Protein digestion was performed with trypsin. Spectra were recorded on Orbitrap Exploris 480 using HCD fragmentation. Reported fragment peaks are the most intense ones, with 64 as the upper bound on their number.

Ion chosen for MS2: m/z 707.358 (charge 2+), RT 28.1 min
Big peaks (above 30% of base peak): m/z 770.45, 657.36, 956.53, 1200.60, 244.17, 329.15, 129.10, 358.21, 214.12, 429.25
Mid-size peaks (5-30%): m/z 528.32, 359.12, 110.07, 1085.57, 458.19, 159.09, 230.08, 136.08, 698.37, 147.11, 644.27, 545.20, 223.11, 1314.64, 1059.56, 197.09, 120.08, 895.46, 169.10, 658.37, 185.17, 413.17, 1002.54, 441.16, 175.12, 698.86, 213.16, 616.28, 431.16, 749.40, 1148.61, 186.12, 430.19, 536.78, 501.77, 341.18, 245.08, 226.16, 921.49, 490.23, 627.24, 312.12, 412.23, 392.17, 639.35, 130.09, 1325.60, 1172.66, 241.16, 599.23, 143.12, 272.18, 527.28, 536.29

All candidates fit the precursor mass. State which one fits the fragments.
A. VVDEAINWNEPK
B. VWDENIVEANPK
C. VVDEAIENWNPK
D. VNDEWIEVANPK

VNDEWIEVANPK, labeled D. Count of matched b and y ions: 3 for A, 8 for B, 4 for C and 15 for D.

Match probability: 0.99
Marked peaks: 770.45 = y7 | 657.36 = y6 | 956.53 = y8 | 1200.60 = y10 | 244.17 = y2 | 329.15 = b3 | 129.10 = y1-H2O | 358.21 = y3 | 214.12 = b2 | 429.25 = y4 | 528.32 = y5 | 359.12 = NDE internal | 1085.57 = y9 | 458.19 = b4 | 159.09 = W immonium | 230.08 = ND internal | 147.11 = y1 | 644.27 = b5 | 545.20 = NDEW internal | 1314.64 = y11 | 197.09 = b2-NH3 | 441.16 = b4-NH3 | 616.28 = a5 | 431.16 = DEW internal | 186.12 = a2 | 341.18 = y3-NH3 | 245.08 = DE internal | 226.16 = y2-H2O | 627.24 = b5-NH3 | 312.12 = b3-NH3 | 412.23 = y4-NH3 | 639.35 = y6-H2O | 130.09 = y1-NH3